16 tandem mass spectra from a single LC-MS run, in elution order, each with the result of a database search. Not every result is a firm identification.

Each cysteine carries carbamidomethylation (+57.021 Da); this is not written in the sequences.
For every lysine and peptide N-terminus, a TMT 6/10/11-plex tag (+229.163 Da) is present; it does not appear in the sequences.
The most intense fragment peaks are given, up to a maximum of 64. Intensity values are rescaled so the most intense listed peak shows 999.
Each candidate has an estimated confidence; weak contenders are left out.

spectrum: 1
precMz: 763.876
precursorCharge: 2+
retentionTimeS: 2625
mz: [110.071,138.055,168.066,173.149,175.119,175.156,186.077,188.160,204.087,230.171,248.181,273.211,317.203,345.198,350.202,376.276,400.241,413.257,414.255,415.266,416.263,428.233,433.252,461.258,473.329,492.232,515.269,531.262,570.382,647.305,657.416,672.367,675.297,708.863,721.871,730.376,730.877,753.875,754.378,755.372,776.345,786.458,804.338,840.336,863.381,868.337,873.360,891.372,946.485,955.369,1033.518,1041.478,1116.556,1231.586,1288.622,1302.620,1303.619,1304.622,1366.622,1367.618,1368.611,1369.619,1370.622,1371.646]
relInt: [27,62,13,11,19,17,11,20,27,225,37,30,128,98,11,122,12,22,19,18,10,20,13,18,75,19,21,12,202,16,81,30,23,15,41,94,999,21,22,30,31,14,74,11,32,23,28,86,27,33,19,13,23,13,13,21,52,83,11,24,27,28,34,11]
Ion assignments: [(230.171, "cleaved tag"), (317.203, "a1"), (345.198, "b1"), (376.276, "y1"), (428.233, "b2-CH4SO"), (473.329, "y2"), (492.232, "b2"), (515.269, "b3-CH4SO"), (570.382, "y3"), (657.416, "y4"), (675.297, "b4-CH4SO"), (730.877, "parent-CH4SO++"), (753.875, "parent-H2O++"), (754.378, "parent-H2O++ iso1"), (786.458, "y5"), (804.338, "b5-CH4SO"), (868.337, "b5"), (891.372, "b6-CH4SO"), (946.485, "y6"), (955.369, "b6"), (1033.518, "y7"), (1116.556, "y8-CH4SO")]
Matches:
#1 DM(+15.99)SCESPPK isolated at M+2 - almost certain

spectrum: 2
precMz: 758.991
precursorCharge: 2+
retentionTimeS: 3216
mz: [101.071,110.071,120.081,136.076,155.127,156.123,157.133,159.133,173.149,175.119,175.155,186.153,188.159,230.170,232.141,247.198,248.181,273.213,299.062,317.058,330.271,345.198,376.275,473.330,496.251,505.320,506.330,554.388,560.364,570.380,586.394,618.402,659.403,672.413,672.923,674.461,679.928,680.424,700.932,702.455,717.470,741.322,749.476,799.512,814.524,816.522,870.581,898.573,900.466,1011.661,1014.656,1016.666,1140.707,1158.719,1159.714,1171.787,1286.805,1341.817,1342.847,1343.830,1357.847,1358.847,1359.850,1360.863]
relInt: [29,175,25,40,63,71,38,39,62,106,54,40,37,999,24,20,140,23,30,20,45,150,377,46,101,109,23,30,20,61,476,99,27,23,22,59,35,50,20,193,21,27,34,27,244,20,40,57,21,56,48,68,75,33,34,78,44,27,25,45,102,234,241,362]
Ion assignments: [(230.170, "cleaved tag"), (345.198, "b1"), (376.275, "y1"), (505.320, "y2"), (506.330, "b5++"), (586.394, "y6++"), (674.461, "a2"), (702.455, "b2"), (814.524, "y5"), (1011.661, "b5"), (1140.707, "b6"), (1171.787, "y6")]
Matches:
#1 DKLVPEK isolated at M+1 - less likely
#2 DPIVKEK isolated at M+1 - less likely

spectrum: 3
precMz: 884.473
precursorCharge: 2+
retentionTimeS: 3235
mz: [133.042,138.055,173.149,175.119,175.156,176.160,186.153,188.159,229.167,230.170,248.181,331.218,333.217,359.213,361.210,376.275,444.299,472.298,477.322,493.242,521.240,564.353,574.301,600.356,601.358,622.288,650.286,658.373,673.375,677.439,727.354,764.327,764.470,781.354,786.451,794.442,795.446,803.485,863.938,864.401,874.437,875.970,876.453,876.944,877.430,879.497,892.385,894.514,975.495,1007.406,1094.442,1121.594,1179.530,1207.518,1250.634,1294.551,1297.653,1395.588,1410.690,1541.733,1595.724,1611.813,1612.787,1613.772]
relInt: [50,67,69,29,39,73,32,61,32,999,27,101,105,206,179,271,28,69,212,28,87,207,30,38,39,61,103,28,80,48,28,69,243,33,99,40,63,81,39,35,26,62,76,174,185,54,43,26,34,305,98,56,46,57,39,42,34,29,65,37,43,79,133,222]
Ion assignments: [(133.042, "immonium C(cam)"), (230.170, "cleaved tag"), (331.218, "a1"), (359.213, "b1"), (376.275, "y1"), (444.299, "a2"), (472.298, "b2"), (477.322, "y2"), (600.356, "b3"), (601.358, "b3 iso1"), (794.442, "y5"), (795.446, "y5 iso1"), (874.437, "b5")]
Matches:
#1 EIQNCVSTETK isolated at M+1 - almost certain

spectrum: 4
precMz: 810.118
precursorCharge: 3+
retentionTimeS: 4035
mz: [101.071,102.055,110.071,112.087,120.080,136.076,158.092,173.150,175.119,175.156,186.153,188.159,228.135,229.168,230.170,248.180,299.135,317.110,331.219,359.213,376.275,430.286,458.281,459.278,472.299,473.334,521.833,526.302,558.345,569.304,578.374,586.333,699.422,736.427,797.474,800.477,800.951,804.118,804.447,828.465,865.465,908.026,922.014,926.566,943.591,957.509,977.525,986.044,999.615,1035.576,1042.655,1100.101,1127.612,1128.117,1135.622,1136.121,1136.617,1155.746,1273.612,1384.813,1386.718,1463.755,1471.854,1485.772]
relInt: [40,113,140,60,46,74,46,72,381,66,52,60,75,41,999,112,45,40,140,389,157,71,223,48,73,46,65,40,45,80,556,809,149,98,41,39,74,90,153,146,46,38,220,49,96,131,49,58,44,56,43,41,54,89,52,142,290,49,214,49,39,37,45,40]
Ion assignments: [(101.071, "immonium Q"), (102.055, "immonium E"), (112.087, "immonium R-NH3"), (158.092, "y1-NH3"), (175.119, "y1"), (228.135, "internal VQ"), (230.170, "cleaved tag"), (299.135, "internal PGGS"), (317.110, "internal SGGD"), (331.219, "a1"), (359.213, "b1"), (430.286, "a2"), (458.281, "b2"), (472.299, "y7++"), (521.833, "y8++"), (558.345, "a3"), (578.374, "y9++"), (586.333, "b3"), (699.422, "b4"), (736.427, "y13++"), (800.477, "a5"), (800.951, "y14++"), (804.118, "parent-H2O+++"), (804.447, "parent-NH3+++"), (828.465, "b5"), (865.465, "y15++"), (922.014, "b13++"), (926.566, "y7-NH3"), (943.591, "y7"), (957.509, "b6"), (977.525, "y17-NH3++"), (986.044, "y17++"), (1035.576, "y18++"), (1042.655, "y8"), (1127.612, "b18++"), (1128.117, "b18++ iso1"), (1155.746, "y9"), (1273.612, "b10"), (1384.813, "y12"), (1471.854, "y13"), (1485.772, "b12")]
Matches:
#1 EVQLEESGGDLVKPGGSLR - more likely than not

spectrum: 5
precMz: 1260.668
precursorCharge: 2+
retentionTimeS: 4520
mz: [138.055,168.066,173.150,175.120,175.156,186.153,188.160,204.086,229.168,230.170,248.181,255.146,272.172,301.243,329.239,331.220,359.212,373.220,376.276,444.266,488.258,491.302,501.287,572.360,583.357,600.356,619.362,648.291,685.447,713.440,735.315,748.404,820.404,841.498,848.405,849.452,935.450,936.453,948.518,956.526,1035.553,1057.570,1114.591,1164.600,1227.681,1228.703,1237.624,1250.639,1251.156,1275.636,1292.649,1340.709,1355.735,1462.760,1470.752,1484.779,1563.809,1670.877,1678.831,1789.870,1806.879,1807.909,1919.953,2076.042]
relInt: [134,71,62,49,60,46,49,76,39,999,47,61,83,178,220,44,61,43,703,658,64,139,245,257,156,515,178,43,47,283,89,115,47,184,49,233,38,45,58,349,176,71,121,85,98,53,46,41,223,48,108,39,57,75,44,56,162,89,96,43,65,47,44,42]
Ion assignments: [(230.170, "cleaved tag"), (301.243, "a1"), (329.239, "b1"), (376.276, "y1"), (444.266, "b2"), (491.302, "y2"), (501.287, "b3"), (572.360, "a4"), (600.356, "b4"), (619.362, "y3"), (685.447, "a5"), (713.440, "b5"), (748.404, "y4"), (841.498, "b6"), (849.452, "y5"), (948.518, "y6"), (956.526, "b7"), (1035.553, "y7"), (1057.570, "b8"), (1114.591, "b9"), (1164.600, "y8"), (1227.681, "b10"), (1251.156, "parent-H2O++"), (1275.636, "y9-NH3"), (1292.649, "y9"), (1355.735, "b11"), (1462.760, "y11"), (1484.779, "b12"), (1563.809, "y12"), (1670.877, "b14"), (1678.831, "y13"), (1789.870, "y14-NH3"), (1806.879, "y14")]
Matches:
#1 VDGVIQDTGIQESVTEQDK isolated at M+1 - almost certain

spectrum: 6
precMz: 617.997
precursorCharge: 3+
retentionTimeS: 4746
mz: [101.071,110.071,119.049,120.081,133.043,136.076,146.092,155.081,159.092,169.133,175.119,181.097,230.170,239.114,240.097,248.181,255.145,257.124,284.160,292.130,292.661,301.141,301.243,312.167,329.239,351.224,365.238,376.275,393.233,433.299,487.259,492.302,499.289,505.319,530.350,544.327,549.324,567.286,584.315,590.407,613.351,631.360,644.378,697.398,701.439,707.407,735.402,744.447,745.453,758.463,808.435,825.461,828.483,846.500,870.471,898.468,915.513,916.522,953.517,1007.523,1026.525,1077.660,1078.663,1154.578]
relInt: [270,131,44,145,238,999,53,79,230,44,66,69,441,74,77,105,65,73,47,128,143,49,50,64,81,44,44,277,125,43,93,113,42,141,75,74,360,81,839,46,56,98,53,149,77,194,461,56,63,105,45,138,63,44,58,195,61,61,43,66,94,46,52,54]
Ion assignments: [(101.071, "immonium Q"), (136.076, "immonium Y"), (155.081, "internal PG"), (159.092, "immonium W"), (175.119, "y1"), (230.170, "cleaved tag"), (255.145, "y2-NH3"), (257.124, "internal QQ"), (292.130, "internal YQ"), (292.661, "y6++"), (312.167, "y3-NH3"), (365.238, "a1"), (393.233, "b1"), (487.259, "y5"), (492.302, "b2"), (549.324, "b3"), (567.286, "y6-NH3"), (584.315, "y6"), (697.398, "y7"), (707.407, "a4"), (735.402, "b4"), (808.435, "y8-NH3"), (825.461, "y8"), (870.471, "a5"), (898.468, "b5"), (953.517, "y9"), (1026.525, "b6"), (1154.578, "b7")]
Matches:
#1 YVGWYQQLPGTGPR isolated at M+1 - almost certain

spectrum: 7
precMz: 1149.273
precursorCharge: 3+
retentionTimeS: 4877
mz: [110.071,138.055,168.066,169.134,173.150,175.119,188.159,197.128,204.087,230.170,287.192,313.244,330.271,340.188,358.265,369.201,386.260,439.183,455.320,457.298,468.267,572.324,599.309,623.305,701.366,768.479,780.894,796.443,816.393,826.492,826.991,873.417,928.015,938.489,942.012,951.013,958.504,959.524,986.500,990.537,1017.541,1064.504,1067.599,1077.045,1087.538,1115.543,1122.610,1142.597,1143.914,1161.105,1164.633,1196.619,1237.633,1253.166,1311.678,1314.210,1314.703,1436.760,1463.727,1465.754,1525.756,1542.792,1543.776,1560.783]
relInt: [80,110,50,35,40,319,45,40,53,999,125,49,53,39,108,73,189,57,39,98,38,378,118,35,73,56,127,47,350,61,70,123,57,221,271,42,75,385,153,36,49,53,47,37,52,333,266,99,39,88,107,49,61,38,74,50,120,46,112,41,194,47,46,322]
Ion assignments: [(110.071, "immonium H"), (169.134, "internal PV-CO"), (175.119, "y1"), (197.128, "internal PV"), (230.170, "cleaved tag"), (287.192, "b1"), (340.188, "internal LEP"), (358.265, "a2"), (369.201, "y3"), (386.260, "b2"), (439.183, "internal PPED"), (455.320, "internal KP"), (457.298, "b3"), (468.267, "y4"), (572.324, "b4"), (599.309, "y5"), (623.305, "internal PPEDAL"), (701.366, "b5"), (768.479, "internal PVVDK"), (780.894, "y14++"), (816.393, "b6"), (873.417, "b7"), (938.489, "y8"), (942.012, "b14++"), (951.013, "y15-NH3++"), (958.504, "a8"), (959.524, "y15++"), (986.500, "b8"), (990.537, "b15++"), (1115.543, "b9"), (1122.610, "y10"), (1142.597, "parent-NH3+++"), (1161.105, "b18++"), (1164.633, "y19++"), (1196.619, "b19++"), (1237.633, "y11"), (1253.166, "b20++"), (1314.210, "y22++"), (1314.703, "y22++ iso1"), (1463.727, "y13"), (1525.756, "b13"), (1560.783, "y14")]
Matches:
#1 GVADEDGLEPVVDKPPEDALPLEMVGHR isolated at M+3 - almost certain

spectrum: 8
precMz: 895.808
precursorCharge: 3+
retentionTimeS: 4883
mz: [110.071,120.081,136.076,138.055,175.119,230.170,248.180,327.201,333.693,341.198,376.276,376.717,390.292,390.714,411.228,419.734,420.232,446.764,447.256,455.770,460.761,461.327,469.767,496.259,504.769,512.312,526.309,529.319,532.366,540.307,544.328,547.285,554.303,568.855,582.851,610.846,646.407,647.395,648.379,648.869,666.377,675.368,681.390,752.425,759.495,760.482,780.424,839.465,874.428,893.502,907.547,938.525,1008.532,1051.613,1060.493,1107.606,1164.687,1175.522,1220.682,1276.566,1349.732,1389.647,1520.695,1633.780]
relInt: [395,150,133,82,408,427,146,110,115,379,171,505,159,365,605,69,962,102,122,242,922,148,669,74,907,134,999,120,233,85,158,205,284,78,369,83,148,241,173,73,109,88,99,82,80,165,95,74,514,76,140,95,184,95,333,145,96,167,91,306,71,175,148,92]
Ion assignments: [(110.071, "immonium H"), (175.119, "y1"), (230.170, "cleaved tag"), (341.198, "b4++"), (376.717, "b5++"), (411.228, "b6-H2O++"), (420.232, "b6++"), (460.761, "b7-H2O++"), (469.767, "b7++"), (526.309, "b8++"), (544.328, "b3"), (547.285, "y5"), (582.851, "b9++"), (681.390, "b4"), (752.425, "b5"), (839.465, "b6"), (874.428, "y8"), (938.525, "b7"), (1051.613, "b8"), (1060.493, "y10"), (1164.687, "b9"), (1175.522, "y11"), (1276.566, "y12"), (1389.647, "y13"), (1520.695, "y14"), (1633.780, "y15")]
Matches:
#1 LSNHASVLIMLTDGEPTEGVTDR isolated at M+1 - highly likely

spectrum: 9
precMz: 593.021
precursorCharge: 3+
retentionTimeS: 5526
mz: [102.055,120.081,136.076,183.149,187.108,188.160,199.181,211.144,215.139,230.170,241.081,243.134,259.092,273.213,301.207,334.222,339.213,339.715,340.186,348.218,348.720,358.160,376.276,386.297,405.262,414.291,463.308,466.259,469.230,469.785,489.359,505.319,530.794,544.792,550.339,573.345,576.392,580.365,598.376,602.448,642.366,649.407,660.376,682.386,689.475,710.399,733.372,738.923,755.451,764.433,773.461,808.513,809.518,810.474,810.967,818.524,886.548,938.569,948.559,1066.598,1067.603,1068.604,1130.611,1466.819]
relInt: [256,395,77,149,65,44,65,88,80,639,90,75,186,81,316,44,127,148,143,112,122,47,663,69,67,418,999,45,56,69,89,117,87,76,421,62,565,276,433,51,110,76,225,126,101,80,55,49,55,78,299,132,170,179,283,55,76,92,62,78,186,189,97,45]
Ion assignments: [(102.055, "immonium E"), (230.170, "cleaved tag"), (273.213, "a1"), (301.207, "b1"), (376.276, "y1"), (386.297, "a2"), (414.291, "b2"), (463.308, "y2"), (576.392, "y3"), (580.365, "b4-H2O"), (598.376, "b4"), (682.386, "y10++"), (689.475, "y4"), (738.923, "y11++"), (808.513, "b6"), (818.524, "y5")]
Matches:
#1 ALPSPIEEIISK with a sodium ion in place of a proton (+21.982 Da); the site is not settled - highly likely

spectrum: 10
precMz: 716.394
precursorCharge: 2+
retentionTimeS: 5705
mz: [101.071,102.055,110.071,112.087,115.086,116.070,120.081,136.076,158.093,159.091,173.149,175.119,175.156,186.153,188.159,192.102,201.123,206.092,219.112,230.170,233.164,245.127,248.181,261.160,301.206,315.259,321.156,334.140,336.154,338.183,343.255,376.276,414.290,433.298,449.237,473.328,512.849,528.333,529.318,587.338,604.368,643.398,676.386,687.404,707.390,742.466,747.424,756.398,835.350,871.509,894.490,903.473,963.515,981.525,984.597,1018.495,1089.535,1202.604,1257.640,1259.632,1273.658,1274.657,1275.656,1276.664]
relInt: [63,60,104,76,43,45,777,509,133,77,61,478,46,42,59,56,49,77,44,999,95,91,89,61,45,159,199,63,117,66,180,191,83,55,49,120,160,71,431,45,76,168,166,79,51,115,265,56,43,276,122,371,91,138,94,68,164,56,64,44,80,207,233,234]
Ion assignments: [(112.087, "immonium R-NH3"), (120.081, "immonium F"), (136.076, "immonium Y"), (158.093, "y1-NH3"), (175.119, "y1"), (201.123, "internal SL"), (219.112, "internal FA"), (230.170, "cleaved tag"), (315.259, "a1"), (321.156, "y2-NH3"), (334.140, "internal ADF"), (338.183, "y2"), (343.255, "b1"), (414.290, "b2"), (529.318, "b3"), (676.386, "b4"), (707.390, "parent-H2O++"), (747.424, "b5"), (756.398, "y6"), (894.490, "b6"), (903.473, "y7"), (963.515, "b7-H2O"), (981.525, "b7"), (1018.495, "y8"), (1089.535, "y9")]
Matches:
#1 LADFAFSLYR - almost certain

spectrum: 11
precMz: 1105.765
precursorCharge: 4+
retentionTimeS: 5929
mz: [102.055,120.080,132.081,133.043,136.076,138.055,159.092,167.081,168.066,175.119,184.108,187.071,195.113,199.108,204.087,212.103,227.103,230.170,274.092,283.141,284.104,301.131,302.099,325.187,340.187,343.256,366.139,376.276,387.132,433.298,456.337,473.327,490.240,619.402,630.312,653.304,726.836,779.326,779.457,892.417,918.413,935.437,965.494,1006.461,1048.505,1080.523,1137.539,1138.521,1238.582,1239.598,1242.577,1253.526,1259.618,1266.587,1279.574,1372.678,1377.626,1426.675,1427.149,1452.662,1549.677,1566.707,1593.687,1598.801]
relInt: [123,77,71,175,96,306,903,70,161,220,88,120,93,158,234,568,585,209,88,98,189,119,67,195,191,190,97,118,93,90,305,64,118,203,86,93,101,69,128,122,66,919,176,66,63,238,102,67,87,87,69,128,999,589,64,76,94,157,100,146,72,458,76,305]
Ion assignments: [(102.055, "immonium E"), (133.043, "immonium C(cam)"), (136.076, "immonium Y"), (159.092, "immonium W"), (175.119, "y1"), (184.108, "internal NP-CO"), (187.071, "internal GE"), (195.113, "internal PP"), (199.108, "internal PT"), (212.103, "internal NP"), (227.103, "internal PE"), (230.170, "cleaved tag"), (283.141, "internal PNA"), (301.131, "internal WN"), (302.099, "internal GED"), (325.187, "internal LPN"), (340.187, "internal PEL"), (343.256, "b1"), (387.132, "internal CPE"), (456.337, "b2"), (490.240, "y3"), (619.402, "b3"), (630.312, "y10++"), (653.304, "y4"), (918.413, "y7-NH3"), (935.437, "y7"), (965.494, "b6"), (1080.523, "b7"), (1137.539, "b8"), (1242.577, "y10-NH3"), (1259.618, "y10"), (1266.587, "b9"), (1377.626, "y23++"), (1452.662, "b10"), (1549.677, "b11-NH3"), (1566.707, "b11"), (1598.801, "y13")]
Matches:
#1 LIYCGEDGEWNPPPPTCELNSCPELPNIPNAYWER isolated at M+3 - highly likely

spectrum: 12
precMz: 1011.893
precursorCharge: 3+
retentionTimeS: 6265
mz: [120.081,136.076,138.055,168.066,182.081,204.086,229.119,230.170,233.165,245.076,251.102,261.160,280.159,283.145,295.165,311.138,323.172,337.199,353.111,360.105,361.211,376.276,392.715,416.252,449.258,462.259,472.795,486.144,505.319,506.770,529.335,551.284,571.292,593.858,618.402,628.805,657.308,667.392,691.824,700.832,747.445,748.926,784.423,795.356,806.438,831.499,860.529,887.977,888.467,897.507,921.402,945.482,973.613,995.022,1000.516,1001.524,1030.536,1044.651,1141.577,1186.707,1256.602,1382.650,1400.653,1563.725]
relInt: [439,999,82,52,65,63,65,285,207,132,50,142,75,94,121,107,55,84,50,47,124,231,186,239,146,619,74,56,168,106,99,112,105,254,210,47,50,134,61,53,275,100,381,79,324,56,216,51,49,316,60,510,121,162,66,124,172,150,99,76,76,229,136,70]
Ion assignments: [(120.081, "immonium F"), (136.076, "immonium Y"), (229.119, "internal DI"), (230.170, "cleaved tag"), (283.145, "internal FY-CO"), (311.138, "internal FY"), (376.276, "y1"), (416.252, "b3++"), (472.795, "b4++"), (505.319, "y2"), (529.335, "b5++"), (593.858, "b6++"), (618.402, "y3"), (667.392, "b7++"), (747.445, "y4"), (748.926, "b8++"), (806.438, "b9++"), (831.499, "b3"), (860.529, "y5"), (887.977, "b10++"), (945.482, "b11++"), (973.613, "y6"), (995.022, "b12++"), (1030.536, "b13++"), (1044.651, "y7"), (1186.707, "b6")]
Matches:
#1 EKDILEFYDYDVALIELEK isolated at M+1 - almost certain

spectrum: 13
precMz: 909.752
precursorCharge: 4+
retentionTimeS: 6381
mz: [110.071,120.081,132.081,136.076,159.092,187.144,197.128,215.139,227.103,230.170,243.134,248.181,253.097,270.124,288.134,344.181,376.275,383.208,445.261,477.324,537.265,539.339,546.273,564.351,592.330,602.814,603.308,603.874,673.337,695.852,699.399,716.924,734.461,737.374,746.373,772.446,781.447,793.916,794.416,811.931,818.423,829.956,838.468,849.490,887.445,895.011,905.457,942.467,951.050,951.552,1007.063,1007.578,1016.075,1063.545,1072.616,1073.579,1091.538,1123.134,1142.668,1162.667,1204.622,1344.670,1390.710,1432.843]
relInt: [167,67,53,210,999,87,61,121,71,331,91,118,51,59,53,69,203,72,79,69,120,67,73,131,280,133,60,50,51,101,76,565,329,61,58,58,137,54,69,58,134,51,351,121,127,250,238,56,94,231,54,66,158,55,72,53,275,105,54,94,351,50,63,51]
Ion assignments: [(120.081, "immonium F"), (159.092, "immonium W"), (187.144, "internal TI-CO"), (197.128, "internal TI-H2O"), (215.139, "internal TI"), (227.103, "internal PE"), (230.170, "cleaved tag"), (243.134, "internal IE"), (270.124, "internal WT-H2O"), (288.134, "internal WT"), (344.181, "internal TIE"), (376.275, "y1"), (445.261, "b2"), (477.324, "y2"), (564.351, "y3"), (592.330, "b3"), (603.874, "y7++"), (716.924, "y9++"), (734.461, "y5"), (772.446, "y10-H2O++"), (781.447, "y10++"), (818.423, "b5"), (829.956, "y11-NH3++"), (838.468, "y11++"), (849.490, "y6"), (887.445, "b6-H2O"), (895.011, "y12++"), (905.457, "b6"), (951.552, "y13++"), (1007.063, "y14-H2O++"), (1016.075, "y14++"), (1063.545, "a7"), (1072.616, "y15++"), (1091.538, "b7"), (1123.134, "y16++"), (1204.622, "b8"), (1390.710, "b9"), (1432.843, "y9")]
Matches:
#1 SQFPESWLWTIEILNEPEKN(+0.98)GISTK isolated at M+1 - highly likely

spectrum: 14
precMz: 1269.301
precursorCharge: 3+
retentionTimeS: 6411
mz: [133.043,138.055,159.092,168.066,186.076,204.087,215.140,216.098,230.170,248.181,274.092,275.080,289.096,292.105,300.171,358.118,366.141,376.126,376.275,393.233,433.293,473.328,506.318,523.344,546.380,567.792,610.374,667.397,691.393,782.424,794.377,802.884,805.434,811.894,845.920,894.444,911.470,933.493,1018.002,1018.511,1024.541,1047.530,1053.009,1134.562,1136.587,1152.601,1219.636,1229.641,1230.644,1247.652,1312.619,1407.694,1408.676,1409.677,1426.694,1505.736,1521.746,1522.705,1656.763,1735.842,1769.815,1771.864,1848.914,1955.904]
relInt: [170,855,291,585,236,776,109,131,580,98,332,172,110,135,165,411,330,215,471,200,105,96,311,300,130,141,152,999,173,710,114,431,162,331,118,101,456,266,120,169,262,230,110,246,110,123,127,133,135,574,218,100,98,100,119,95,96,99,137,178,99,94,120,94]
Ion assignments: [(133.043, "immonium C(cam)"), (159.092, "immonium W"), (215.140, "internal TL"), (216.098, "internal NT"), (230.170, "cleaved tag"), (275.080, "internal CN"), (289.096, "internal CQ"), (300.171, "internal LW"), (358.118, "internal CNT-H2O"), (376.126, "internal CNT"), (376.275, "y1"), (393.233, "b1"), (506.318, "b2"), (523.344, "y2"), (567.792, "y8-H2O++"), (610.374, "y3"), (667.397, "y4"), (691.393, "b4"), (782.424, "y5"), (805.434, "b5"), (894.444, "y6-NH3"), (911.470, "y6"), (933.493, "b6"), (1024.541, "y7"), (1047.530, "b7"), (1134.562, "b8"), (1152.601, "y8"), (1229.641, "b9-H2O"), (1230.644, "b9-NH3"), (1247.652, "b9"), (1312.619, "y9"), (1407.694, "b10"), (1408.676, "y10-H2O"), (1409.677, "y10-NH3"), (1426.694, "y10"), (1521.746, "b11"), (1656.763, "y12"), (1735.842, "b13"), (1769.815, "y13"), (1848.914, "b14"), (1955.904, "y14")]
Matches:
#1 YIGQNQNSICNTLLWLTENCQLEN(+0.98)GSFK isolated at M+2 - highly likely

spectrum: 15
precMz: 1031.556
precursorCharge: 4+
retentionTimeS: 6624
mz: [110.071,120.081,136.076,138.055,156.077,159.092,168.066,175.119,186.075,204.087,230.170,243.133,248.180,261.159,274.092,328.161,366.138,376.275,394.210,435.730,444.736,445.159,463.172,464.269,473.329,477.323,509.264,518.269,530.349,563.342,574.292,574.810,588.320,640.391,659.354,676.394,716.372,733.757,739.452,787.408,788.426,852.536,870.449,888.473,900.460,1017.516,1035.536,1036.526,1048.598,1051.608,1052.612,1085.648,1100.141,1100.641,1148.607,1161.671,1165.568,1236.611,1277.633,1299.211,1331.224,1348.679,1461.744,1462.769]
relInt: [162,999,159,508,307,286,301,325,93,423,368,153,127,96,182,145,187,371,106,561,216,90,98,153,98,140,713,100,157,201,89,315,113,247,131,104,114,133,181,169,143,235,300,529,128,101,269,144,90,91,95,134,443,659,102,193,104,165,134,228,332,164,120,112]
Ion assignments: [(120.081, "immonium F"), (175.119, "y1"), (230.170, "cleaved tag"), (588.320, "b4"), (659.354, "b5"), (716.372, "b6"), (733.757, "y17+++"), (787.408, "b7"), (852.536, "y12++"), (870.449, "b8-H2O"), (888.473, "b8"), (1017.516, "b9-H2O"), (1035.536, "b9"), (1051.608, "y16++"), (1100.141, "y17++"), (1100.641, "y17++ iso1"), (1148.607, "b10"), (1277.633, "b11"), (1299.211, "y21-CH4SO++"), (1331.224, "y21++"), (1348.679, "b12")]
Matches:
#1 GTEAAGATFLEAIPMSM(+15.99)PPSVDFNKPFLIIIVDR isolated at M+1 - about even
#2 GTEAAGATFLEAIPM(+15.99)SMPPSVDFNKPFLIIIVDR isolated at M+1 - about even
#3 GTEAAGATFLEAIP(+15.99)MSMPPSVDFNKPFLIIIVDR isolated at M+1 - less likely

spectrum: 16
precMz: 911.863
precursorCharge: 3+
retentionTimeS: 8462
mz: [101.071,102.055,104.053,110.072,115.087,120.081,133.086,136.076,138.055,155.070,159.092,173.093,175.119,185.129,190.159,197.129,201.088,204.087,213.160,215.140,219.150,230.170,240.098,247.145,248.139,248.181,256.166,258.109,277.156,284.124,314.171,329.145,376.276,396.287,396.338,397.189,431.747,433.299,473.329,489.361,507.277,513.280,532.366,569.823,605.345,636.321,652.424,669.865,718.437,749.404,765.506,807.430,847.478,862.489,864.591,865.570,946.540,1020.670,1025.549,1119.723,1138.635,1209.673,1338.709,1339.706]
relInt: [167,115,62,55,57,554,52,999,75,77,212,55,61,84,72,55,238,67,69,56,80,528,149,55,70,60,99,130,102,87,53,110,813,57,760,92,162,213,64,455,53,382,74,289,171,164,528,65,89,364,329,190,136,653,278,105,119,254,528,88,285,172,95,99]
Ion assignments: [(101.071, "immonium Q"), (102.055, "immonium E"), (120.081, "immonium F"), (136.076, "immonium Y"), (173.093, "internal AE-CO"), (185.129, "internal LA"), (201.088, "internal AE"), (213.160, "internal VL"), (219.150, "internal FV-CO"), (230.170, "cleaved tag"), (240.098, "internal EQ-H2O"), (247.145, "internal FV"), (256.166, "internal VGV"), (258.109, "internal EQ"), (277.156, "internal LY"), (314.171, "internal LAE"), (329.145, "internal AEQ"), (376.276, "y1"), (489.361, "y2"), (507.277, "b2"), (636.321, "b3"), (652.424, "y3"), (749.404, "b4"), (765.506, "y4"), (862.489, "b5"), (1020.670, "y7"), (1025.549, "b6"), (1138.635, "b7"), (1209.673, "b8"), (1338.709, "b9"), (1339.706, "b9 iso1")]
Matches:
#1 NYELLYLAEQFVGVVLYLK isolated at M+1 - almost certain

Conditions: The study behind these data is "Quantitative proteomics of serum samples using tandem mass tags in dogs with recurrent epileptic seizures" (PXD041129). The material is from Canis lupus. Sample details: material: serum. Digestion of the proteins employed trypsin. Spectra were acquired on Q Exactive.